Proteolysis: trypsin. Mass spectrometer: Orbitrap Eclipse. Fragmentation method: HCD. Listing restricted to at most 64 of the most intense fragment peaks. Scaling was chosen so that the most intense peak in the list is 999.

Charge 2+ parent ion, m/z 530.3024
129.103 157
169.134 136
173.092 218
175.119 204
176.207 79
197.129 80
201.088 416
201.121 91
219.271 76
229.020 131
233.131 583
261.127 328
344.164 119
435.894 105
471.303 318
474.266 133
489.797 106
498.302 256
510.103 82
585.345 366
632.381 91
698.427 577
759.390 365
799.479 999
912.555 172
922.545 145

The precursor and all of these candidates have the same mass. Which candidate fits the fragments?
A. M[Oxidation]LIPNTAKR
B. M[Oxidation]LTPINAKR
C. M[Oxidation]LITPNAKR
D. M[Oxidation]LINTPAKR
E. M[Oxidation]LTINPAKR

The peptide is M[Oxidation]LTINPAKR (E). The b and y ions that match come to 4 for A, 5 for B, 5 for C, 5 for D and 7 for E.

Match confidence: firm, 99%
Annotated peaks: 175.119 y1, 197.129 b2-64, 233.131 a2, 261.127 b2, 344.164 b3-18, 471.303 y4, 498.302 precursor-64^2+, 585.345 y5, 698.427 y6, 799.479 y7, 912.555 y8